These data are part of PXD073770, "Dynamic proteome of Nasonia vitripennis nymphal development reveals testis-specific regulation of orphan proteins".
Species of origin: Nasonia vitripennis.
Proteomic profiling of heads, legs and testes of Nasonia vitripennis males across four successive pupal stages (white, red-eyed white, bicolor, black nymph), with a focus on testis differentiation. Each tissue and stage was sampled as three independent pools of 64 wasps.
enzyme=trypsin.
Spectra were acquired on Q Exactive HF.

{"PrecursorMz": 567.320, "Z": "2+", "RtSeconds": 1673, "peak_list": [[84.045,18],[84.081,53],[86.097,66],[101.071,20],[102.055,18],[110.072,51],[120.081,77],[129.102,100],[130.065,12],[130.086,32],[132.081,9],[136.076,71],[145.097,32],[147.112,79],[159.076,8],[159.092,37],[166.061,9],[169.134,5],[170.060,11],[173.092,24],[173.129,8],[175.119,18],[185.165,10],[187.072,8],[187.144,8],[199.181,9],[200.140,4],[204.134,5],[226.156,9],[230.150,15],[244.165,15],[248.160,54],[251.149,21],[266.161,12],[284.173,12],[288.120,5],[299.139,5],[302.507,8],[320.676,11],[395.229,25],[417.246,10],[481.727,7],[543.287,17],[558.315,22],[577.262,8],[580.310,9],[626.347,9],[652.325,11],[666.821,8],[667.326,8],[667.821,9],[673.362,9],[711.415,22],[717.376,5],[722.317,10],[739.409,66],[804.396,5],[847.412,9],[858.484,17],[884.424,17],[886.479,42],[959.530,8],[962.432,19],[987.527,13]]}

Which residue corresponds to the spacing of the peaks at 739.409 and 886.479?
Here the gap is 147.070, a match for phenylalanine (F) with its residue mass of 147.068.

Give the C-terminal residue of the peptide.
K, lysine.

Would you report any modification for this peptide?
The answer is no.

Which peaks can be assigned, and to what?
84.045 → immonium E-H2O
84.081 → immonium K-NH3
86.097 → immonium L/I
102.055 → immonium E
120.081 → immonium F
129.102 → y1-H2O
130.086 → y1-NH3
147.112 → y1
230.150 → y2-H2O
248.160 → y2
320.676 → b6^2+
395.229 → y3
543.287 → b5
558.315 → p-H2O^2+
711.415 → a7
739.409 → b7
847.412 → y8-NH3
858.484 → a8
886.479 → b8
959.530 → a9
987.527 → b9

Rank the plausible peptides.
RIEGSPVFTK [99%]

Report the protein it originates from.
Aminopeptidase (A0A7M7GI85), residues 705 to 714; the same sequence is also encoded elsewhere (other genes: 1).